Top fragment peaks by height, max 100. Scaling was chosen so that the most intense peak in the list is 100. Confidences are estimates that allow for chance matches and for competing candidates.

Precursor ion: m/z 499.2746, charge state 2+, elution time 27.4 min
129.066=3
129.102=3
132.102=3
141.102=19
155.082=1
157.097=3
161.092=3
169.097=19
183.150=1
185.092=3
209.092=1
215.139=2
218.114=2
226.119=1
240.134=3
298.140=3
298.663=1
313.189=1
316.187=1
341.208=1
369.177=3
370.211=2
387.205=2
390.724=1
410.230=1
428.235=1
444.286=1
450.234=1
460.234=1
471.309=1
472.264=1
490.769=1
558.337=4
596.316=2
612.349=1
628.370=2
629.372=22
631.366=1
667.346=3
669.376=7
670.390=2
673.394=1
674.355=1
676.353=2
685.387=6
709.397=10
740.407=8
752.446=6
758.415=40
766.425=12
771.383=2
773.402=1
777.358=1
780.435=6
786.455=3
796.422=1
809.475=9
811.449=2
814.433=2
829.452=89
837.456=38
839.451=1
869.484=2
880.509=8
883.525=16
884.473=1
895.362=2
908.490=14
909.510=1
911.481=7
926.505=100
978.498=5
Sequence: APAEARALGAA (99%)
Modifications: none; Chemical formula: C42H72N14O14; Error: -0.6 ppm; Cleavages seen: 10 of 10; Protein match: POLG alternative reading frame (POLGARF, A0A3B3IS91); Location: 124-134; Neutral mass: 996.535 Da; Order not fixed by the main ion series: none
Fragment annotation: 161.092 -> y2, 218.114 -> y3, 558.337 -> y6, 629.372 -> y7, 758.415 -> y8, 829.452 -> y9, 926.505 -> y10, 169.097 -> b2, 240.134 -> b3, 369.177 -> b4, 596.316 -> b6, 298.663 -> b6++, 667.346 -> b7, 780.435 -> b8, 390.724 -> b8++, 837.456 -> b9, 908.490 -> b10, 313.189 -> y4-H2O, 612.349 -> y7-NH3, 740.407 -> y8-H2O, 811.449 -> y9-H2O, 410.230 -> b9-H2O++, 141.102 -> a2, 752.446 -> a8, 129.066 -> internal-GA, 298.140 -> internal-PAE

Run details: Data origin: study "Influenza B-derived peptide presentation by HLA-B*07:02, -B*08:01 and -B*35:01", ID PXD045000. Sample organism: Homo sapiens. Sample conditions: strain: C1R.B*07:02; material: B-lymphoblastoid cells; genotype: transfected with HLA-B*07:02; treatment: uninfected; extract: HLA class I peptides immunopurified with W6/32 antibody; fraction: pool 8. Data were acquired on peptides that had not been treated with a protease. Instrument for these spectra: Q Exactive.